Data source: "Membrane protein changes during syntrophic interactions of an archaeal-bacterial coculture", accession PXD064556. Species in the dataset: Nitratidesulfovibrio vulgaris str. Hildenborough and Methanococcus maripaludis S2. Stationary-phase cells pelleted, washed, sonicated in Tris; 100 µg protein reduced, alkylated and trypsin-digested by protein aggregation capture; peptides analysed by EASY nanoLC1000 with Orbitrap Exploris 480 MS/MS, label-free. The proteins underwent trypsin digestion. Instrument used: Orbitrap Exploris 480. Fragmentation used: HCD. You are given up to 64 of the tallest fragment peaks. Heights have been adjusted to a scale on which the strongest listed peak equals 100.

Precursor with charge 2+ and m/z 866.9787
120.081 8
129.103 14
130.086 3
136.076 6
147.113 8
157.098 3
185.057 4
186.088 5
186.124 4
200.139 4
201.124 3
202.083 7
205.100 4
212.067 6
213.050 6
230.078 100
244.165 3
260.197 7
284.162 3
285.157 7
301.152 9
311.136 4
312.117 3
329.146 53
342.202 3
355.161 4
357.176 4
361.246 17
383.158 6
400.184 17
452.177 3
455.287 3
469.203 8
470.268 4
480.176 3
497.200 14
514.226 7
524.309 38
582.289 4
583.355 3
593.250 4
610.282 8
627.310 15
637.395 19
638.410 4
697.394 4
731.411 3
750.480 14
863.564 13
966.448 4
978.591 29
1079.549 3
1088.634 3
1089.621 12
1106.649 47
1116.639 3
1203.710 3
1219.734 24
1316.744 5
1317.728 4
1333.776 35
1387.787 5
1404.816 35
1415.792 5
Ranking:
1. DNVANLQDLLIYTLK (99%)
Share of listed intensity explained: 86%
Bond coverage: 13 of 14
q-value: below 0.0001
From protein: Hydroxylamine reductase (hcp, Q6LZA9)
Neutral mass: 1731.943 Da
What each peak is: 129.103 y1-H2O, 130.086 y1-NH3, 136.076 Imm-Y, 147.113 y1, 186.088 AN internal, 202.083 a2, 212.067 b2-H2O, 213.050 b2-NH3, 230.078 b2, 260.197 y2, 285.157 NVA internal, 301.152 a3, 311.136 b3-H2O, 312.117 b3-NH3, 329.146 b3, 342.202 DLL internal, 357.176 LQD internal, 361.246 y3, 383.158 b4-NH3, 400.184 b4, 455.287 DLLI internal, 497.200 b5-NH3, 514.226 b5, 524.309 y4, 610.282 b6-NH3, 627.310 b6, 637.395 y5, 750.480 y6, 863.564 y7, 966.448 b9-NH3, 978.591 y8, 1079.549 b10-NH3, 1088.634 y9-H2O, 1089.621 y9-NH3, 1106.649 y9, 1219.734 y10, 1316.744 y11-NH3, 1333.776 y11, 1387.787 y12-NH3, 1404.816 y12